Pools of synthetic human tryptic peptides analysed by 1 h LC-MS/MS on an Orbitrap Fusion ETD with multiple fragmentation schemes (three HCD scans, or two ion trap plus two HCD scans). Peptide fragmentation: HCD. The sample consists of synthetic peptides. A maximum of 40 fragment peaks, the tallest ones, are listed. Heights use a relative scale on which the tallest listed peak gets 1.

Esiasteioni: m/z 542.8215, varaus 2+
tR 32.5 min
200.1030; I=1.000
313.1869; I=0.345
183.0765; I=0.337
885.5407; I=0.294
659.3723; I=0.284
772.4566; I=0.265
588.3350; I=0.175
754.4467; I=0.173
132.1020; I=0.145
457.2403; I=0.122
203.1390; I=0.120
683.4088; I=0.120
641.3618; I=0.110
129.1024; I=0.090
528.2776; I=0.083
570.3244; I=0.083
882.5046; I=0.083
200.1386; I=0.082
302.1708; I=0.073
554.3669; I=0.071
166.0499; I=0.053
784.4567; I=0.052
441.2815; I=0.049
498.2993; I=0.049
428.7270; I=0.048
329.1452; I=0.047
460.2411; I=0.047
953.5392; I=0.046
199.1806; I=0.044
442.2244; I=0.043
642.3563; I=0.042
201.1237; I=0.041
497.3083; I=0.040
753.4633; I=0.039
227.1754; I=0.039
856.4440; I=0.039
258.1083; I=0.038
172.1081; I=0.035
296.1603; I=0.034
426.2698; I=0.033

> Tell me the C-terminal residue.
Leucine or isoleucine, symbol L/I.

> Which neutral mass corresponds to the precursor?
In daltons, 1083.628, from (m/z − 1.00728) × 2.

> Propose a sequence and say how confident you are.
AQLLAKQEAL
Estimated probability: 0.99
Not ruled out: -

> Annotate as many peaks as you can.
132.10 y1 | 203.14 y2 | 460.24 y4 | 588.34 y5 | 659.37 y6 | 772.46 y7 | 885.54 y8 | 200.10 b2 | 313.19 b3 | 426.27 b4 | 497.31 b5 | 753.46 b7 | 882.50 b8 | 953.54 b9 | 570.32 y5-H2O | 641.36 y6-H2O | 754.45 y7-H2O | 498.30 y9-H2O^2 | 183.08 b2-NH3 | 296.16 b3-NH3 | 172.11 a2 | 199.18 internal-LL-CO | 200.14 internal-AK | 227.18 internal-LL | 258.11 internal-QE | 329.15 internal-QEA | 441.28 internal-LAKQ | 457.24 internal-AKQE

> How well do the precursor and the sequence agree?
Since the calculated m/z is 542.8217, the error works out to -0.3 ppm.